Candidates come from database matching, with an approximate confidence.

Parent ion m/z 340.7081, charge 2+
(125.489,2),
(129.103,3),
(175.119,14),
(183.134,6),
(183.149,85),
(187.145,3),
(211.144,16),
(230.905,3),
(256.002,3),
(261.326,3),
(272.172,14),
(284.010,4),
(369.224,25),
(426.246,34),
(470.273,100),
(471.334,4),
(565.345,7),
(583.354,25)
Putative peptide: PITPPR
Confidence: moderate, 65%
Lower-ranked matches: PLTPPR, very low, 30%
Leucine and isoleucine cannot be told apart here.
Precursor neutral mass: 679.402 Da
Peak labels, taking the likeliest candidate: 175.119 [y1], 183.149 [a2], 211.144 [b2], 272.172 [y2], 369.224 [y3], 470.273 [y4], 565.345 [y5-H2O], 583.354 [y5]

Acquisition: The sample derives from Homo sapiens. The protein sample was treated with trypsin for digestion. Fragmentation used: HCD.